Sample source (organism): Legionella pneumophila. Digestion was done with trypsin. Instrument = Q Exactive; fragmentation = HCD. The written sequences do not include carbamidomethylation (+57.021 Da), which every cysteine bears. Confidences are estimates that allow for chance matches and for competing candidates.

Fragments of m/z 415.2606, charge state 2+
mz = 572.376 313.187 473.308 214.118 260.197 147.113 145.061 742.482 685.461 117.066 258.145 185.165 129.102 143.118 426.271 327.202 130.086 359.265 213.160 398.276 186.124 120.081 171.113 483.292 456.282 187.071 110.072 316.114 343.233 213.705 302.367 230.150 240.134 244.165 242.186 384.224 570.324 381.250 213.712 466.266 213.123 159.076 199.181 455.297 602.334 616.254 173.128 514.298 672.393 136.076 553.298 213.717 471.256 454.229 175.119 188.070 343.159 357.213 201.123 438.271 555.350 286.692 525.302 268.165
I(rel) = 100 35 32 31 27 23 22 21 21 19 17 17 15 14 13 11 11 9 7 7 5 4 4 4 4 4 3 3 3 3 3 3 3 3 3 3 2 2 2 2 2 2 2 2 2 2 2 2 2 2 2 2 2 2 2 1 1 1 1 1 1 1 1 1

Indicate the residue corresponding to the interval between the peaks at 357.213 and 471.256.
The two peaks differ by 114.043; this matches asparagine (N), residue mass 114.043.

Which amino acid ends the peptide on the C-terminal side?
That is lysine (K).

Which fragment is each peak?
y1 (147.113) | y2 (260.197) | y3 (359.265) | y4 (473.308) | y5 (572.376) | y5^2 (286.692) | y6 (685.461) | y6^2 (343.233) | y7 (742.482) | b2 (145.061) | b3 (258.145) | b4 (357.213) | b5 (471.256) | b6 (570.324) | y1-18 (129.102) | y1-17 (130.086) | y2-18 (242.186) | y4-18 (455.297) | y4-17 (456.282) | y5-17 (555.350) | b3-18 (240.134) | b5-17 (454.229) | b6-17 (553.298) | a2 (117.066) | a3 (230.150) | int(GI-28) (143.118) | int(GI) (171.113) | int(IV-28) (185.165) | int(VN-28) (186.124) | int(IV) (213.160) | int(VN) (214.118) | int(VNV) (313.187) | int(IVN) (327.202) | int(GIVN) (384.224) | int(IVNV) (426.271)

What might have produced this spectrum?
* SGIVNVIK: 0.99

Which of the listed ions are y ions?
y1, y2, y3, y4, y5, y6 and y7.